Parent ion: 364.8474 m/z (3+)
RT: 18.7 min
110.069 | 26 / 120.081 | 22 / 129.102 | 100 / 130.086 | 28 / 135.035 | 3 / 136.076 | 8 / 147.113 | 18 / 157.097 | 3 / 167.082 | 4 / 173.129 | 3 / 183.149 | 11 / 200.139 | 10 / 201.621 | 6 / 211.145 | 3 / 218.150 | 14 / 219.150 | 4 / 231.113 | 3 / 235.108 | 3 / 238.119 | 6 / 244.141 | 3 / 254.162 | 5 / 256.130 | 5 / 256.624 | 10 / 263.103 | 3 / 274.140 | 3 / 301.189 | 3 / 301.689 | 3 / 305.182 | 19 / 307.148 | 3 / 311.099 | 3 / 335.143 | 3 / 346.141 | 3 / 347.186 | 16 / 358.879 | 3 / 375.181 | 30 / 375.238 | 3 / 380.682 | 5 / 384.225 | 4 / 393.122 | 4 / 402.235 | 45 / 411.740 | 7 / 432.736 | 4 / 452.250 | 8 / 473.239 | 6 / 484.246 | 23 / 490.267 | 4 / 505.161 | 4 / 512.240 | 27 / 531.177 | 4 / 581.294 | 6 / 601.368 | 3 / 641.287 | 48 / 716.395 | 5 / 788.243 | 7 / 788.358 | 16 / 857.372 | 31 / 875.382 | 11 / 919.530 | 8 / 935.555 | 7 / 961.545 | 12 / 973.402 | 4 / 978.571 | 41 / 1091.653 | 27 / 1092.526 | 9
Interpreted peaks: 147.113 [y1+ +K], 218.150 [y2+ +A], 305.182 [y3+ +S], 452.250 [y4+ +F], 581.294 [y5+ +E], 244.141 [b2+ +RS], 375.181 [b3+ +M], 512.240 [b4+ +H], 256.624 [b4++], 641.287 [b5+ +E], 788.358 [b6+ +F], 875.382 [b7+ +S], 129.102 [y1-H2O+], 130.086 [y1-NH3+], 200.139 [y2-H2O+], 857.372 [b7-H2O+], 347.186 [a3+], 484.246 [a4+], 1092.526 [precursor+], 235.108 [internal FS], 110.069 [imm H], 120.081 [imm F]
Interpretation: RSMHEFSAK 99%
PTMs: none; Calculated monoisotopic mass: 1091.5182 Da; Precursor error: +2.0 ppm; Backbone bonds with an ion: 7 of 8; Source protein: Phospholipid hydroperoxide glutathione peroxidase GPX4 (GPX4, P36969); Residues the ladder does not order: R1-S2
Another precursor seems to contribute: KVFDAKPSAK (3+), giving 375.238 [b3+], 402.235 [y4+], 490.267 [b4+], 601.368 [y6+], 716.395 [y7+]

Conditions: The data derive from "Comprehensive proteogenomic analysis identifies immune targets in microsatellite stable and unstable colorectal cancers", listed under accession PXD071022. The sample was taken from Homo sapiens. Sample details: material: primary tumor tissue (colon); clinical group: colorectal adenocarcinoma; extract: HLA class I peptides (W6/32 immunoprecipitation). Data were acquired on peptides that had not been treated with a protease. The experiment used Orbitrap Ascend as its mass spectrometer.